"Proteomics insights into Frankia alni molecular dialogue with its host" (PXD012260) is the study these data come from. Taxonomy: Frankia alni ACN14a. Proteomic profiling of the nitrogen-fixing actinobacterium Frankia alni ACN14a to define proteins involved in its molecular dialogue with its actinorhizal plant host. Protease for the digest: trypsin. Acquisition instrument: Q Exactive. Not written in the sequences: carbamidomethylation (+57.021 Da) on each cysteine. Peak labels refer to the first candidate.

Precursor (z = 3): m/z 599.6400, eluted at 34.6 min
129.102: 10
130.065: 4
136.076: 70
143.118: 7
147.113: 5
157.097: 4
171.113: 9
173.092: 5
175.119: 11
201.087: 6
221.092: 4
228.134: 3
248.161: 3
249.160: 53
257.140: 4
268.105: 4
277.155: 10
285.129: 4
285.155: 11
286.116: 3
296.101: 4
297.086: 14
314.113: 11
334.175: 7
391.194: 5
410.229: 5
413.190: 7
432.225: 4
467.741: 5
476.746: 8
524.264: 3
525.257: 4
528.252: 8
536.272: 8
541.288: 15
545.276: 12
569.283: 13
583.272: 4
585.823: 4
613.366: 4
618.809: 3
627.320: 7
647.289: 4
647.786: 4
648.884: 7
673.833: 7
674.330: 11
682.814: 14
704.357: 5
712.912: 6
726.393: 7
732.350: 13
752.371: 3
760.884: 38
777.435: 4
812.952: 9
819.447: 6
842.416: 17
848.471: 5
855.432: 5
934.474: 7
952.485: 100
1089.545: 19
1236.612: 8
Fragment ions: 175.119 y1 +R, 391.194 y3 +SE, 528.252 y4 +H, 627.320 y5 +V, 726.393 y6 +V, 855.432 y7 +E, 952.485 y8 +P, 476.746 y8^2, 1089.545 y9 +H, 545.276 y9^2, 1236.612 y10 +F, 618.809 y10^2, 760.884 y13^2 +GVQ, 842.416 y14^2 +Y, 277.155 b2 +LY, 334.175 b3 +G, 536.272 b9^2, 934.474 y8-H2O, 467.741 y8-H2O^2, 673.833 y11-H2O^2, 674.330 y11-NH3^2, 752.371 y13-NH3^2, 249.160 a2, 129.102 internal GV-CO, 157.097 internal GV, 221.092 internal YG, 228.134 internal VQ, 285.155 internal GVQ, 432.225 internal GVQF, 136.076 immonium Y
Peptide: LYGVQFHPEVVHSER
Estimated probability: 99%
PTMs: none; Monoisotopic mass: 1795.9006 Da; Intensity explained: 68%; Cleavages seen: 12 of 14; Neutral mass: 1795.898 Da